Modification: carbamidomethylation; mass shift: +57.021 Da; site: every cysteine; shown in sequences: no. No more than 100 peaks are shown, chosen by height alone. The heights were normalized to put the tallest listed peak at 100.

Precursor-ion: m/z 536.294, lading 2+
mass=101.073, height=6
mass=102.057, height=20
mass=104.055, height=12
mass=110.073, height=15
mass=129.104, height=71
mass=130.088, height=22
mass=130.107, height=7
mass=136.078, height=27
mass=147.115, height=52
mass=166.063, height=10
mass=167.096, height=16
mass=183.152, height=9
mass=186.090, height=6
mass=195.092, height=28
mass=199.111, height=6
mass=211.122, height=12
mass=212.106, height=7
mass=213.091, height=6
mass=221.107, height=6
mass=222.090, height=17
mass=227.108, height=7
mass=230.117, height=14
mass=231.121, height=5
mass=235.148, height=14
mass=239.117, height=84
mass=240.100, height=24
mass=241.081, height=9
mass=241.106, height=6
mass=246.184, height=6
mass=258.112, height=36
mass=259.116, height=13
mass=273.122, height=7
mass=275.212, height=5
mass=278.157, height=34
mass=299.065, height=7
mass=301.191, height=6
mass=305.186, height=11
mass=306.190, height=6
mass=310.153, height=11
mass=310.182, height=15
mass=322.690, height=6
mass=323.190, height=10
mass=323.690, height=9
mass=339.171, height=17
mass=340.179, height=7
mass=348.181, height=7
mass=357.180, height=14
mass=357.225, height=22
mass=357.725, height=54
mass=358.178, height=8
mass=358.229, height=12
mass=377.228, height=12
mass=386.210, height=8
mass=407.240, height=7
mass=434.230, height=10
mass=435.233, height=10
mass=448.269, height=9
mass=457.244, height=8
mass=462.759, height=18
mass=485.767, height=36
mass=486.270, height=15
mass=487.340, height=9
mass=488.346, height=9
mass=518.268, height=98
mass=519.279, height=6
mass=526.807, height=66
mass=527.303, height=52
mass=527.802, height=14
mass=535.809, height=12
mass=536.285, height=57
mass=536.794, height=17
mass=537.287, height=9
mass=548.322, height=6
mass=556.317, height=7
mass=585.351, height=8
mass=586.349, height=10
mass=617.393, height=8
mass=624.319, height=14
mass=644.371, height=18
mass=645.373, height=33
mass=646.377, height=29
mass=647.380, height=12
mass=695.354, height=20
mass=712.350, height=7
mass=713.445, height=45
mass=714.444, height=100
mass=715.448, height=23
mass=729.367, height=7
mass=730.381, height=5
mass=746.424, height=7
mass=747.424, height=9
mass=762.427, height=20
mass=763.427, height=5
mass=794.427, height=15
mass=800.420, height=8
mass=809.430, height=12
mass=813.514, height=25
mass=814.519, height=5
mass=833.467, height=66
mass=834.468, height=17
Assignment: THASNIAVMK (0.99)
Formula: C45H78N14O14S
Theoretical neutral mass: 1070.5543 Da
Bond coverage: 7 of 9
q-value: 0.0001
Neutral mass: 1070.573 Da
Order not shown by the fragments: S4-I6
Labelled peaks:
imm. M	104.055
imm. H	110.073
y1-H2O+	129.104
y1-NH3+	130.088
y1-H2O+ isotope	130.107
y1+	147.115
a2+	211.122
b2-H2O+	221.107
b2+	239.117
ASN internal	273.122
y2+	278.157
b3+	310.153
b7++	348.181
y3+	377.228
ASNI internal	386.210
y4+	448.269
y9++	485.767
y9++ isotope	486.270
b6+	624.319
b7+	695.354
y7+	762.427
y7+ isotope	763.427
b8+	794.427
y8+	833.467
y8+ isotope	834.468

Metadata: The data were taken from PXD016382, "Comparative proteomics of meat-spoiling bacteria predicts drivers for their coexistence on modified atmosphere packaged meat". The sample: material: bacterial cells; medium: meat simulation medium; time: exponential growth phase. Proteins were proteolysed with trypsin. Instrument: Q Exactive HF-X, HCD.